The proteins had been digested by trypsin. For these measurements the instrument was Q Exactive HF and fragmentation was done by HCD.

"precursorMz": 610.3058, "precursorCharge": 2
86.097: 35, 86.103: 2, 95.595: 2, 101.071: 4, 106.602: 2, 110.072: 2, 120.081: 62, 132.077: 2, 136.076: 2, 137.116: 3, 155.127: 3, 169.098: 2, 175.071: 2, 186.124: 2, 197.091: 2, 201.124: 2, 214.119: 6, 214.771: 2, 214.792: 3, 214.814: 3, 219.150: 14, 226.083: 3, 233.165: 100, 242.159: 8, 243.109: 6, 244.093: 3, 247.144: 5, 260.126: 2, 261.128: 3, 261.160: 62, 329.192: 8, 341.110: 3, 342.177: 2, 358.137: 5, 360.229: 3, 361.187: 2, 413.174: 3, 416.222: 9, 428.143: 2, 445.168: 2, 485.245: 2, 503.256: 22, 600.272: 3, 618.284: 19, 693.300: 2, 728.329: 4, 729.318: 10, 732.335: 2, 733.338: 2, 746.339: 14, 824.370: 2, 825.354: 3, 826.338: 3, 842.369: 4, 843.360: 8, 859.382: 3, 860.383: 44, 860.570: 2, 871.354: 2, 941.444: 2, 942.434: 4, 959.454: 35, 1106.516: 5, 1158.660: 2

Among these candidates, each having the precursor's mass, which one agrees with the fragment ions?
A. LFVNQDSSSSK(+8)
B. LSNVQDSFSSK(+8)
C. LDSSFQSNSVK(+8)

Result: A, LFVNQDSSSSK(+8).

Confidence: 99%
Fragment annotation:
- imm(L/I), 86.097
- imm(Q), 101.071
- imm(F), 120.081
- y1-H2O, 137.116
- y1, 155.127
- int(SS), 175.071
- int(VN-CO), 186.124
- int(VN), 214.119
- int(FV-CO), 219.150
- a2, 233.165
- y2, 242.159
- int(NQ), 243.109
- int(QD), 244.093
- int(FV), 247.144
- b2, 261.160
- y3, 329.192
- int(VNQ), 342.177
- int(NQD), 358.137
- b3, 360.229
- int(FVN), 361.187
- y4, 416.222
- int(NQDS), 445.168
- y5-H2O, 485.245
- y5, 503.256
- y6-H2O, 600.272
- y6, 618.284
- y7-H2O, 728.329
- y7-NH3, 729.318
- y7, 746.339
- y8-H2O, 842.369
- y8-NH3, 843.360
- y8, 860.383
- y9-H2O, 941.444
- y9-NH3, 942.434
- y9, 959.454
- y10, 1106.516